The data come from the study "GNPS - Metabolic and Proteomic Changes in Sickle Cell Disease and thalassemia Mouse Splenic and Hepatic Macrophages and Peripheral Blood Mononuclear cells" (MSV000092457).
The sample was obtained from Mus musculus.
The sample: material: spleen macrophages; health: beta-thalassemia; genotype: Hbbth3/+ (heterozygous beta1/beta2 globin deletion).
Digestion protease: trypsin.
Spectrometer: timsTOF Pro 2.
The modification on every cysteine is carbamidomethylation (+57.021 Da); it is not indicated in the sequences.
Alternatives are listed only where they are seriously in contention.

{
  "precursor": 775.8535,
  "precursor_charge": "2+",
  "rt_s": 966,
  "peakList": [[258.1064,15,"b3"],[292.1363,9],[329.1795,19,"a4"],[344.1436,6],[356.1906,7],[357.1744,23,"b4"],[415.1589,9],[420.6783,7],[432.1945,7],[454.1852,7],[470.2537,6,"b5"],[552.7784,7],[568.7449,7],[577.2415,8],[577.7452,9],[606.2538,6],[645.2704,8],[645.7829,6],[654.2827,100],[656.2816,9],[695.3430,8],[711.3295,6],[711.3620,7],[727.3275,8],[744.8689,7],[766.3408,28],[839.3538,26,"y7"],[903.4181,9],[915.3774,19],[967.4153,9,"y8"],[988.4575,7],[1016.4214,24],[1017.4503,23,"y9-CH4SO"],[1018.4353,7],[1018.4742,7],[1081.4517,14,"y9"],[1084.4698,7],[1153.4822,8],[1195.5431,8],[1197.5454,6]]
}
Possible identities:
* AGEVINQPM(+15.99)M(+15.99)MAAR, 30%
* AGEVINQPM(+15.99)MM(+15.99)AAR, 30%
* AGEVINQPMM(+15.99)M(+15.99)AAR, 30%
The doubt is over which residue is modified.
From protein: Vinculin (Vcl, Q64727)
Location: 890-903
Protein's organism: Mus musculus